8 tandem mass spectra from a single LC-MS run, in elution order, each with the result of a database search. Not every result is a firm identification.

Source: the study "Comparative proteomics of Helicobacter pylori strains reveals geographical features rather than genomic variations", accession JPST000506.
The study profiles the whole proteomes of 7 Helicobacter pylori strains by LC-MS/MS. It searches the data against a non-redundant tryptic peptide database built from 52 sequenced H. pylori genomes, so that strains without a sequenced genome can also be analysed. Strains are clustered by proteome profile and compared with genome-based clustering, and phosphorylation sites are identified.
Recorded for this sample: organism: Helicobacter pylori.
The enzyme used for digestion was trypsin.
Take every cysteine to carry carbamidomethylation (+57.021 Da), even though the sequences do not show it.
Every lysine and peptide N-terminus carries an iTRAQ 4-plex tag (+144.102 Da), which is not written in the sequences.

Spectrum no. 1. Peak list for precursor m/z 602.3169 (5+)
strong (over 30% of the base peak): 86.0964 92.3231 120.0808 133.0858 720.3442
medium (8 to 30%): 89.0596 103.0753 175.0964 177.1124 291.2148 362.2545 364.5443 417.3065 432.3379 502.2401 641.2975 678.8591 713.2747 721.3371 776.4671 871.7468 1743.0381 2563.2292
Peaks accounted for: y1 +K 291.2148 | y2 +A 362.2545 | y6 776.4671 | b3 +ENN 502.2401 | b5 +FA 720.3442 | imm(L/I) 86.0964 | imm(F) 120.0808
Candidate: ENNFALPAVNCVGTDSINAVLETAAK picked at isotope +1
Match confidence: toss-up, 50%

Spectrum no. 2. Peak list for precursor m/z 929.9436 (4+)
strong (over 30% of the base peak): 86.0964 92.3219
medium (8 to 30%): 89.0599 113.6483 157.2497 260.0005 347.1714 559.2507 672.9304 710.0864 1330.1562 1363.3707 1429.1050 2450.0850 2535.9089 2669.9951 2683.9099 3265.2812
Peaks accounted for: y21 2450.0850 | b2 +DS 347.1714 | imm(L/I) 86.0964
Candidate: DSLYTSMPNLRDSPYPESSPDMEEDLSPSRR picked at isotope +1
Match confidence: toss-up, 50%
Alternative assignments: DASKNLNLSNEETDQSEIRM[+15.9949]SGTCTGQPSSR (long shot, 5%)
Another sequence also explains some of the peaks.

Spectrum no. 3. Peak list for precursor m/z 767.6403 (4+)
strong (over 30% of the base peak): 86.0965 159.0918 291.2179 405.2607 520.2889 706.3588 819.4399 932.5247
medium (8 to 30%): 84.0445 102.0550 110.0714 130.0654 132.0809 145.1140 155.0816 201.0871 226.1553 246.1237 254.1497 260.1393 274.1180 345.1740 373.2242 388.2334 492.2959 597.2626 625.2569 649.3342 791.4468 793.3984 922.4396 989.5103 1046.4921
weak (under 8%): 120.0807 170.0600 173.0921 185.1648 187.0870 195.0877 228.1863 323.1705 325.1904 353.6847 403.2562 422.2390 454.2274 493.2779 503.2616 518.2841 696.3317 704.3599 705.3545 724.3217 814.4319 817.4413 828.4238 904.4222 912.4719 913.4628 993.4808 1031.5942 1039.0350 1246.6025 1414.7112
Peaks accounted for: y1 +K 291.2179 | y2 +N 405.2607 | y21^2+ 1039.0350 | b25^2+ 1246.6025 | y2-NH3 388.2334 | internal SVSA 345.1740 | imm(E-H2O) 84.0445 | imm(L/I) 86.0965 | imm(E) 102.0550
Candidate: QGDRSSQSPAGETASISSVSASAEGAVNK picked at isotope +1
Match confidence: toss-up, 50%
Alternative assignments: QGDRSSQ[+0.9840]SPAGETASISSVSASAEGAVNK (long shot, 5%)
The extra dalton could be deamidation or an isotope peak.

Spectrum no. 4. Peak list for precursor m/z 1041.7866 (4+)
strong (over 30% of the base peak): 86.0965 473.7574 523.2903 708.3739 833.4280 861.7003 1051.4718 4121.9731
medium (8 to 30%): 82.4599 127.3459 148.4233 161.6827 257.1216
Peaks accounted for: y5 708.3739 | b7 833.4280 | imm(L/I) 86.0965
Candidate: FAGDLGQLVAGQIM[+15.9949]QSPAGQTQQGQALAATANGIDSNTK picked at isotope +2
Match confidence: toss-up, 40%
Alternative assignments: FAGDLGQLVAGQIM[+15.9949]QSPAGQTQQGQALAATAN[+0.9840]GIDSNTK picked at isotope +1 (long shot, 15%)
The extra dalton could be deamidation or an isotope peak.

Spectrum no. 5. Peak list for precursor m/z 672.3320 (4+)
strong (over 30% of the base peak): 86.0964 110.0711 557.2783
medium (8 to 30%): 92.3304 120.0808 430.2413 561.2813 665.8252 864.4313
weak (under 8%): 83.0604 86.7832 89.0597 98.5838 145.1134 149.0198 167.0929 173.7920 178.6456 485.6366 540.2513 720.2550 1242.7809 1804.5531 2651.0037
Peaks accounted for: y5 557.2783 | y8 +GHI 864.4313 | b3 +VAD 430.2413 | b4 +M 561.2813 | y5-NH3 540.2513 | imm(L/I) 86.0964 | imm(H) 110.0711 | imm(F) 120.0808
Candidate: VADMVANFAHEIDTYGHIPNGNR picked at isotope +1
Match confidence: toss-up, 55%

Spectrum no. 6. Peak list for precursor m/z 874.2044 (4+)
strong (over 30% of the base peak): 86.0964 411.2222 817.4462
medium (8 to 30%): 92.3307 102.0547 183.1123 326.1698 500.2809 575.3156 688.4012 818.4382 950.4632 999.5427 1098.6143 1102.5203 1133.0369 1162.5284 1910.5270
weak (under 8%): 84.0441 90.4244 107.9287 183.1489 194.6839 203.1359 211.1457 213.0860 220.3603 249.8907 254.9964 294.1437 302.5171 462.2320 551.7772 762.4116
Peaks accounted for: y15^2+ 999.5427 | b3 +TDT 462.2320 | b4 +L 575.3156 | b5 +I 688.4012 | b6 +E 817.4462 | internal LP-CO 183.1489 | internal LP 211.1457 | imm(E-H2O) 84.0441 | imm(L/I) 86.0964 | imm(E) 102.0547
Candidate: TDTLIEYASLEDFQNSRQTTTYKLPNR picked at isotope +1
Match confidence: toss-up, 60%

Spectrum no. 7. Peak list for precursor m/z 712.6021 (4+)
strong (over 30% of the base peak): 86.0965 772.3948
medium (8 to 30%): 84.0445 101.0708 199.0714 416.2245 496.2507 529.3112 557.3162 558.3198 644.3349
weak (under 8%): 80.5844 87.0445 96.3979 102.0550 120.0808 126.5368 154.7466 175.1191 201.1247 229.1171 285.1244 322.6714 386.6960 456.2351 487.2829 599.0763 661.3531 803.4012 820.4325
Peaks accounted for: y1 +R 175.1191 | y6 644.3349 | y6^2+ 322.6714 | imm(E-H2O) 84.0445 | imm(L/I) 86.0965 | imm(E) 102.0550 | imm(F) 120.0808
Candidate: VWDSVLSEEAVLAFEYGYATAEPR picked at isotope +1
Match confidence: long shot, 30%
Alternative assignments: RTHTGEKPYQCSECGKSFSR (long shot, 20%)
Another sequence also explains some of the peaks.

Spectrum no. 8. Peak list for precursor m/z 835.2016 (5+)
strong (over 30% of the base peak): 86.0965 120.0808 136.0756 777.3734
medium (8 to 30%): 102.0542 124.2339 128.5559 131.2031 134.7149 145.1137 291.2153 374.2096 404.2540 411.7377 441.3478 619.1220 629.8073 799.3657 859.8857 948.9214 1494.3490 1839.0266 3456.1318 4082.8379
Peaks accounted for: y1 +K 291.2153 | y9^2+ 629.8073 | b6^2+ 411.7377 | b13^2+ 777.3734 | y12-NH3^2+ 859.8857 | imm(L/I) 86.0965 | imm(E) 102.0542 | imm(F) 120.0808 | imm(Y) 136.0756
Candidate: INELAHAAMTNQDYPTFNFLQWYVSEQHEEEK picked at isotope +1
Match confidence: toss-up, 45%
Alternative assignments: INELAHAAMTNQDYPTFN[+0.9840]FLQWYVSEQHEEEK (long shot, 10%)
The extra dalton could be deamidation or an isotope peak.